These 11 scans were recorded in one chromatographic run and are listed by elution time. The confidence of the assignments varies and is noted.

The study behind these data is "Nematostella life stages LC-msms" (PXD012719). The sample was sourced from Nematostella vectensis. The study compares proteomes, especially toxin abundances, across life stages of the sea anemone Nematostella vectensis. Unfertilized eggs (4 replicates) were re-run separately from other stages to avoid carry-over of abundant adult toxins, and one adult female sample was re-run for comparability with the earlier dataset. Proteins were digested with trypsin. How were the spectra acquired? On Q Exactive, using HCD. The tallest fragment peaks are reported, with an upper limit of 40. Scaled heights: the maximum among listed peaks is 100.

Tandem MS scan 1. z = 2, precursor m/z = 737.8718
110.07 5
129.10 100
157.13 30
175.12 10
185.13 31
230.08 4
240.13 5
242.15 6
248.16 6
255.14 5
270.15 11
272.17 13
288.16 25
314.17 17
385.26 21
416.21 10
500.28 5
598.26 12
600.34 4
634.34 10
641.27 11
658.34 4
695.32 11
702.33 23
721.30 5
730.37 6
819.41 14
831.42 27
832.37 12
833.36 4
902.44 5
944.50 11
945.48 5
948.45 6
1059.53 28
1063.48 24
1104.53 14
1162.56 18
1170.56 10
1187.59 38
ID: TK[+58.0055]QDLTTEDIPR
ID confidence: 0.55
Competing matches: [+58.0055]-TKQDLTTEDIPR 0.05; anything else 0.40
Positional isomers that this scan does not fully resolve.
Fragment matches (top candidate): y1 at 175.12 | y2 at 272.17 | y3 at 385.26 | y4 at 500.28 | y6 at 730.37 | y7 at 831.42 | y8 at 944.50 | y9 at 1059.53 | y10 at 1187.59 | b2 at 288.16 | b3 at 416.21 | y2-NH3 at 255.14 | y10-NH3 at 1170.56 | b2-H2O at 270.15

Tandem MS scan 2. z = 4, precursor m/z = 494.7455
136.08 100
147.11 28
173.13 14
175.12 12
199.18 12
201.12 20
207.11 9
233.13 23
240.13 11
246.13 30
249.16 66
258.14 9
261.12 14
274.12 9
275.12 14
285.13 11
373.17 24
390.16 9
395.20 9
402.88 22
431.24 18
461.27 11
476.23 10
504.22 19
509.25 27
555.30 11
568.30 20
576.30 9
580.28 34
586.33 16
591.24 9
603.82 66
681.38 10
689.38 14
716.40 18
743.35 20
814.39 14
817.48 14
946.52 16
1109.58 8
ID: RSEMKDSMESLIHHFK as its M+1 isotope
ID confidence: 0.90
Modifications: none
Theoretical neutral mass: 1973.9452 Da
Explained intensity: 14%
Cleavages seen: 6 of 15
Fragment matches: y1 at 147.11 | y3 at 431.24 | y4 at 568.30 | y5 at 681.38 | b4 at 504.22 | b10^2 at 591.24 | a4 at 476.23

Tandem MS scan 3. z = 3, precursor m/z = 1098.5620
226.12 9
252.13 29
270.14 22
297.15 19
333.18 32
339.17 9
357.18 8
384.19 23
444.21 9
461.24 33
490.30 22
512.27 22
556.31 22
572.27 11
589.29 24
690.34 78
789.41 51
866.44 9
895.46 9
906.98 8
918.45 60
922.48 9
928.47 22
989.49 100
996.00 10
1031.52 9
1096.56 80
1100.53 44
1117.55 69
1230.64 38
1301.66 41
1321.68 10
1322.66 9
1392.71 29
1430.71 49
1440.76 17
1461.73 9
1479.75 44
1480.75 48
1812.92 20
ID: AKPSATPSSTPAPGAASPATIEALQAEVTQQGEK as its M+2 isotope
ID confidence: 0.99
Modifications: none
Theoretical neutral mass: 3290.6630 Da
Explained intensity: 91%
Cleavages seen: 17 of 33
Fragment matches: y3 at 333.18 | y4 at 461.24 | y5 at 589.29 | y6 at 690.34 | y7 at 789.41 | y8 at 918.45 | y9 at 989.49 | y10 at 1117.55 | y11 at 1230.64 | y12 at 1301.66 | y13 at 1430.71 | y17 at 1812.92 | y17^2 at 906.98 | b6 at 556.31 | b10 at 928.47 | b12 at 1096.56 | b15 at 1321.68 | b16 at 1392.71 | b17 at 1479.75 | b22^2 at 996.00 | b23^2 at 1031.52 | y4-NH3 at 444.21 | y5-NH3 at 572.27 | y10-NH3 at 1100.53 | b6-NH3^2 at 270.14 | b17-H2O at 1461.73 | b21-H2O^2 at 922.48 | internal-APG at 226.12 | internal-APGA at 297.15 | internal-PSAT at 357.18 | internal-PGAAS at 384.19 | internal-PATIE at 512.27 | b17 13C at 1480.75

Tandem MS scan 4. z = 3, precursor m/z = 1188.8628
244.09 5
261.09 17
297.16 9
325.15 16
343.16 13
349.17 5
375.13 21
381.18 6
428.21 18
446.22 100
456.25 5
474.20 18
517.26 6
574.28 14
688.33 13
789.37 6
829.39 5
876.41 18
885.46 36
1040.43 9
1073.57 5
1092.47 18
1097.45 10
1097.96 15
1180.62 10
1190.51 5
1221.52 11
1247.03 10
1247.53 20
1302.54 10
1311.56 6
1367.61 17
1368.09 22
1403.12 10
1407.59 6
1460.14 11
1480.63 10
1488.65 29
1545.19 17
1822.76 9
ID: MEGGVLGNALQDAIDEKGDQNGEESESTNGAPSDK as its M+2 isotope
ID confidence: 0.99
Modifications: none
Theoretical neutral mass: 3561.5649 Da
Explained intensity: 72%
Cleavages seen: 19 of 34
Fragment matches: y3 at 349.17 | y4 at 446.22 | y5 at 517.26 | y6 at 574.28 | y7 at 688.33 | y8 at 789.37 | y9 at 876.41 | y11 at 1092.47 | y12 at 1221.52 | y14 at 1407.59 | y21^2 at 1097.45 | y24^2 at 1247.03 | y26^2 at 1367.61 | y27^2 at 1403.12 | y28^2 at 1460.14 | y29^2 at 1488.65 | y30^2 at 1545.19 | b2 at 261.09 | b4 at 375.13 | b5 at 474.20 | b9 at 829.39 | y4-H2O at 428.21 | y25-NH3^2 at 1302.54 | internal-QD at 244.09 | internal-EGGV at 343.16 | y24^2 13C at 1247.53

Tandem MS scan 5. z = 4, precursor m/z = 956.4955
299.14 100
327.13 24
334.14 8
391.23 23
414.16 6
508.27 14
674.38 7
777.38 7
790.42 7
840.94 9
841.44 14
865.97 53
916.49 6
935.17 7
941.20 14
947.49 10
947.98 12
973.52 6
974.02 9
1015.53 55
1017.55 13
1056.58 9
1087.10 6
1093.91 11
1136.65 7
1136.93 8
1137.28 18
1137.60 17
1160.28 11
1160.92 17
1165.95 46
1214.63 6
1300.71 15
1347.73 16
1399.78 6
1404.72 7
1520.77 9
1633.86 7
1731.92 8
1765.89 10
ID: YYSENDC[+57.0215]APRPVVVILNTPPHVTAIPQYTTLHR as its M+1 isotope
ID confidence: 0.75
Competing matches: YYSENDC[+57.0215]APRPVVVILN[+0.9840]TPPHVTAIPQYTTLHR 0.05; YYSEN[+0.9840]DC[+57.0215]APRPVVVILNTPPHVTAIPQYTTLHR 0.05
Either deamidation, or the instrument picked a heavier isotope.
Fragment matches (top candidate): y6 at 790.42 | y8 at 1015.53 | y8^2 at 508.27 | y11 at 1300.71 | y12 at 1399.78 | y14 at 1633.86 | y15^2 at 865.97 | y16^2 at 916.49 | y17^2 at 973.52 | y27^3 at 1017.55 | y29^3 at 1093.91 | y30^3 at 1136.93 | y31^3 at 1165.95 | b2 at 327.13 | b3 at 414.16 | a2 at 299.14 | y17^2 13C at 974.02

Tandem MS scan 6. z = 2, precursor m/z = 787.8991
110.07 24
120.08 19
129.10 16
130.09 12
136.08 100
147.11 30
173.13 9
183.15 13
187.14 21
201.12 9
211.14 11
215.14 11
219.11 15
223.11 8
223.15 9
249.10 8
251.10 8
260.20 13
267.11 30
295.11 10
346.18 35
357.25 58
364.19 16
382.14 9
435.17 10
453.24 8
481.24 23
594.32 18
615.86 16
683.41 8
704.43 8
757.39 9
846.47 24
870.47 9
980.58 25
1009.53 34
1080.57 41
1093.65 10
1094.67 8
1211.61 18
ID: LSYMAYYNN[-17.0265]LVLK
ID confidence: 0.35
Competing matches: LSYMAYYN[-17.0265]NLVLK 0.35; anything else 0.30
Positional isomers that this scan does not fully resolve.
Fragment matches (top candidate): y1 at 147.11 | y2 at 260.20 | y6 at 683.41 | y7 at 846.47 | y8 at 1009.53 | y9 at 1080.57 | y10 at 1211.61 | b2 at 201.12 | b3 at 364.19 | y1-H2O at 129.10 | y1-NH3 at 130.09 | b3-H2O at 346.18 | a2 at 173.13 | internal-SY-CO at 223.11 | internal-SY at 251.10 | internal-YM-CO at 267.11 | internal-YM at 295.11 | internal-SYM at 382.14 | immonium Y at 136.08

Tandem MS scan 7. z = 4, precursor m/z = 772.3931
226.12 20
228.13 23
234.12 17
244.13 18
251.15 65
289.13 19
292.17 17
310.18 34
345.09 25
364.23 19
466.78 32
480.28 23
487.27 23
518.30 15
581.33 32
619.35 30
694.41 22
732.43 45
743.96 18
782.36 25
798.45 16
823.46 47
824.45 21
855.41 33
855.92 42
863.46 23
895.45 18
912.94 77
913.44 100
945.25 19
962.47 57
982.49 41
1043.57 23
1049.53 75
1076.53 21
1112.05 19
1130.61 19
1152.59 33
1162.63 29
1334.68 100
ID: YKDVILMADLVDSC[+57.0215]KPGDEIELTGIYK as its M+1 isotope
ID confidence: 0.99
Modifications: carbamidomethylation on C14
Theoretical neutral mass: 3084.5399 Da
Explained intensity: 59%
Cleavages seen: 14 of 26
Fragment matches: y2 at 310.18 | y4 at 480.28 | y5 at 581.33 | y6 at 694.41 | y7 at 823.46 | y12 at 1334.68 | y16^2 at 912.94 | y17^2 at 962.47 | y19^2 at 1076.53 | y20^2 at 1112.05 | b2 at 292.17 | b5 at 619.35 | b6 at 732.43 | b7 at 863.46 | b9 at 1049.53 | b10 at 1162.63 | internal-KD at 244.13 | internal-C[+57.0215]K at 289.13 | y16^2 13C at 913.44

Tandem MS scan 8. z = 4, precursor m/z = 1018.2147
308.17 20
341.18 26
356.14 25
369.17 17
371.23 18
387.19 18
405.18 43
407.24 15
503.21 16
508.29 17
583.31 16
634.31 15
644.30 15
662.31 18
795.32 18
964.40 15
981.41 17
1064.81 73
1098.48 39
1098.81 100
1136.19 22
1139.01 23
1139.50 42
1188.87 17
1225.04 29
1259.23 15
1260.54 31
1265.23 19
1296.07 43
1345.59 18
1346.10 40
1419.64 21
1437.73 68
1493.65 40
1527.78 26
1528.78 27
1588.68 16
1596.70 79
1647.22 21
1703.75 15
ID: FQETGVITPEEFVAAGDHLVHHC[+57.0215]PTWQWSMGEESR as its M+2 isotope
ID confidence: 0.90
Modifications: carbamidomethylation on C23
Theoretical neutral mass: 4066.8367 Da
Explained intensity: 71%
Cleavages seen: 13 of 34
Fragment matches: y7 at 795.32 | y8 at 981.41 | y12 at 1493.65 | y15^2 at 964.40 | y18^2 at 1139.01 | y20^2 at 1225.04 | y21^2 at 1260.54 | y22^2 at 1296.07 | y23^2 at 1345.59 | y27^2 at 1596.70 | y27^3 at 1064.81 | y28^2 at 1647.22 | y28^3 at 1098.48 | y29^2 at 1703.75 | y29^3 at 1136.19 | b3 at 405.18 | b6 at 662.31 | y4-NH3 at 503.21 | b6-H2O at 644.30 | internal-PEE at 356.14 | internal-TGVI at 371.23 | internal-ETGV at 387.19 | y28^3 13C at 1098.81 | y18^2 13C at 1139.50 | y23^2 13C at 1346.10

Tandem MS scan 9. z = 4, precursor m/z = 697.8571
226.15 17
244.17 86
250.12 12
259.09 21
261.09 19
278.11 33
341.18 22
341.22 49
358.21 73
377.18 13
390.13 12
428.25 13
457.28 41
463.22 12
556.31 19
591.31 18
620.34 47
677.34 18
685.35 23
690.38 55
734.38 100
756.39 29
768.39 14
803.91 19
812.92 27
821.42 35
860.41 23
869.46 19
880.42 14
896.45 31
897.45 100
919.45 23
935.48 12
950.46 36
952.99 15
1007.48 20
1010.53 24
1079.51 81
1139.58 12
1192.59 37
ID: AKEFLDLGHNDLISALMYAEGASPPK as its M+1 isotope
ID confidence: 0.90
Modifications: none
Theoretical neutral mass: 2786.3949 Da
Explained intensity: 28%
Cleavages seen: 10 of 25
Fragment matches: y2 at 244.17 | y3 at 341.22 | y4 at 428.25 | y6 at 556.31 | y7 at 685.35 | y8 at 756.39 | y9 at 919.45 | b12^2 at 677.34 | b15^2 at 812.92 | b16^2 at 869.46 | y2-H2O at 226.15 | b14-H2O^2 at 768.39 | b15-H2O^2 at 803.91

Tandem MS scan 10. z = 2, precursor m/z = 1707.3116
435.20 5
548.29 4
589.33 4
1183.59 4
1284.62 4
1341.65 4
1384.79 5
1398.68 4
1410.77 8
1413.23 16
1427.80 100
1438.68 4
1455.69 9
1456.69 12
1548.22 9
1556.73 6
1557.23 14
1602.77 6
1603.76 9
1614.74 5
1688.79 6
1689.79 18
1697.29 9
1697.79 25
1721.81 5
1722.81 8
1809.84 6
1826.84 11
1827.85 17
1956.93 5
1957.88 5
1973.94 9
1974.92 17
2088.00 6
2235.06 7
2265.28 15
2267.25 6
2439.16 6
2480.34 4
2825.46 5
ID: LADQC[+57.0215]SGLQGFFIFHSFGGGTGSGFSSLLMER as its M+3 isotope
ID confidence: 0.75
Competing matches: LADQ[+0.9840]C[+57.0215]SGLQGFFIFHSFGGGTGSGFSSLLMER as its M+2 isotope 0.05; LADQC[+57.0215]SGLQ[+0.9840]GFFIFHSFGGGTGSGFSSLLMER as its M+2 isotope 0.05
Either deamidation, or the instrument picked a heavier isotope.
Fragment matches (top candidate): y3 at 435.20 | y4 at 548.29 | y11 at 1183.59 | y12 at 1284.62 | y13 at 1341.65 | y14 at 1398.68 | y15 at 1455.69 | y16 at 1602.77 | y17 at 1689.79 | y18 at 1826.84 | y19 at 1973.94 | b15 at 1721.81 | y15-NH3 at 1438.68 | y18-NH3 at 1809.84 | precursor-NH3^2 at 1697.29 | y15 13C at 1456.69 | precursor-NH3^2 13C at 1697.79 | b15 13C at 1722.81 | y18 13C at 1827.85

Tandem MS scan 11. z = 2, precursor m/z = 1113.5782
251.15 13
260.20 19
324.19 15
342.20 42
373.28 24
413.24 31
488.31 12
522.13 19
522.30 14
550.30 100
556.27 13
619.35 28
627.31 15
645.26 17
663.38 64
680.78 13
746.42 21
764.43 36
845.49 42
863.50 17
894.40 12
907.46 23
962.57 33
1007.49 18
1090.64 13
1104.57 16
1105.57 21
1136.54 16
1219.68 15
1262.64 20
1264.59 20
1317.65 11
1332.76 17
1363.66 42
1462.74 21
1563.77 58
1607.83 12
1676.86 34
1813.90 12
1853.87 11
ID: [+27.9949]-VTLAHLTVVQELC[+57.0215]DMDLLK
ID confidence: 0.90
Modifications: formylation on the N-terminus and carbamidomethylation on C13
Theoretical neutral mass: 2225.1436 Da
Explained intensity: 85%
Cleavages seen: 14 of 18
Fragment matches: y2 at 260.20 | y3 at 373.28 | y4 at 488.31 | y5 at 619.35 | y7 at 894.40 | y8 at 1007.49 | y9 at 1136.54 | y10 at 1264.59 | y11 at 1363.66 | y12 at 1462.74 | y13 at 1563.77 | y14 at 1676.86 | y15 at 1813.90 | y15^2 at 907.46 | b3 at 342.20 | b4 at 413.24 | b5 at 550.30 | b6 at 663.38 | b7 at 764.43 | b8 at 863.50 | b9 at 962.57 | b12 at 1332.76 | b16 at 1853.87 | b3-H2O at 324.19 | b7-H2O at 746.42 | b8-H2O at 845.49 | a5 at 522.30 | precursor-H2O^2 at 1104.57 | internal-HL at 251.15 | internal-C[+57.0215]DMD at 522.13